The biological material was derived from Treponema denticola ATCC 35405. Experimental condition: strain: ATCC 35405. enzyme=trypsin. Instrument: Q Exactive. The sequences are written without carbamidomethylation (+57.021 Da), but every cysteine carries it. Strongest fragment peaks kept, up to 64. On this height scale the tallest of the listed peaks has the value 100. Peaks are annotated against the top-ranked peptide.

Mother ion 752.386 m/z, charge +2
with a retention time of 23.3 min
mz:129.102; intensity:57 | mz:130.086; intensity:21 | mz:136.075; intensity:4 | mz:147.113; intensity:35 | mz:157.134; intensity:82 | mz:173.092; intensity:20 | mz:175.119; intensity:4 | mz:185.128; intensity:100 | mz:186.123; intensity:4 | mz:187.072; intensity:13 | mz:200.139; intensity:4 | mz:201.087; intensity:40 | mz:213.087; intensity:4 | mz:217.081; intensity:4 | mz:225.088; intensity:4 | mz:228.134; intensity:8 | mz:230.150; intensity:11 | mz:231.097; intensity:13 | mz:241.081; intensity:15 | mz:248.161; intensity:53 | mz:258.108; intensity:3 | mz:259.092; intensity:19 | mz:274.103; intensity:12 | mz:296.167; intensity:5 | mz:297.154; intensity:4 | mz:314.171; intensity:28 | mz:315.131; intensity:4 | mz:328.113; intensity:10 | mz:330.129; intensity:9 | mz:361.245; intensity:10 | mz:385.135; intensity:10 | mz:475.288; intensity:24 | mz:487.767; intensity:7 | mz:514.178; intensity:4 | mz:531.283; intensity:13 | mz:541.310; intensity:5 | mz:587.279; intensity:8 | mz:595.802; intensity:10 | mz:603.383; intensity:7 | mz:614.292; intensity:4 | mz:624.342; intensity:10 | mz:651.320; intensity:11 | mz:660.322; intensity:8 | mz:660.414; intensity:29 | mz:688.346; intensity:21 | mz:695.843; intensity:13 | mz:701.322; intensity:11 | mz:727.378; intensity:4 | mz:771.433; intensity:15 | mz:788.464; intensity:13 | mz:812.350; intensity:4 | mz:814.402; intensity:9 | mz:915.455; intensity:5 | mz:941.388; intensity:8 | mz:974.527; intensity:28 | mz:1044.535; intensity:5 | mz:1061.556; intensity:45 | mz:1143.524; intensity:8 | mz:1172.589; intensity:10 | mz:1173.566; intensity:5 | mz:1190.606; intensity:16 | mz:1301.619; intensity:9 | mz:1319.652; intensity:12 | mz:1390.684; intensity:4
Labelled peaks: 147.113 -> y1; 248.161 -> y2; 361.245 -> y3; 475.288 -> y4; 603.383 -> y5; 788.464 -> y7; 974.527 -> y9; 487.767 -> y9 2+; 1061.556 -> y10; 531.283 -> y10 2+; 1190.606 -> y11; 595.802 -> y11 2+; 1319.652 -> y12; 660.322 -> y12 2+; 1390.684 -> y13; 695.843 -> y13 2+; 185.128 -> b2; 314.171 -> b3; 1143.524 -> b11; 129.102 -> y1-H2O; 130.086 -> y1-NH3; 230.150 -> y2-H2O; 771.433 -> y7-NH3; 1044.535 -> y10-NH3; 1172.589 -> y11-H2O; 1173.566 -> y11-NH3; 651.320 -> y12-H2O 2+; 157.134 -> a2; 173.092 -> int AE-CO; 186.123 -> int GK; 187.072 -> int GE; 200.139 -> int NI-CO; 201.087 -> int AE; 217.081 -> int ES; 228.134 -> int NI; 231.097 -> int EE-CO; 241.081 -> int EE-H2O; 258.108 -> int EQ; 259.092 -> int EE; 274.103 -> int ESG; 315.131 -> int GEQ; 330.129 -> int AEE
Assignment: LAEESGEQGKNITK 99%
Mods: none; Chemical formula: C62H106N18O25; Protein match: Methyl-accepting chemotaxis protein (TDE_1054, Q73NU8); Precursor neutral mass: 1502.757 Da; Residues the ladder does not order: G6-E7, Q8-G9